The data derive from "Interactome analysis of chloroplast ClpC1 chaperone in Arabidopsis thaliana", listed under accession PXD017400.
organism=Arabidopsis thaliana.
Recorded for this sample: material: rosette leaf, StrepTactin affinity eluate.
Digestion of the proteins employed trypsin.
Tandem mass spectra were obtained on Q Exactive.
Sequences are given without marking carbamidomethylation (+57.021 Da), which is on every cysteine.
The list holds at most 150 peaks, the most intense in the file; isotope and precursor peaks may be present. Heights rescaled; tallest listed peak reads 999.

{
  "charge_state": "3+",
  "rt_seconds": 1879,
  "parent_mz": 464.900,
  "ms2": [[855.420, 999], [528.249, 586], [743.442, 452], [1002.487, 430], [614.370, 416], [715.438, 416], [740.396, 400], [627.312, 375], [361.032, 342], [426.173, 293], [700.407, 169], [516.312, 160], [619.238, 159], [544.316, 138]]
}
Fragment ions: 855.420 y7, 528.249 y4, 1002.487 y8, 740.396 y6, 627.312 y5
Peptide: NIYFDLVDHEK, confident
PTMs: none
Molecular formula: C64H93N15O20
Intensity explained: 52%
Precursor neutral mass: 1391.678 Da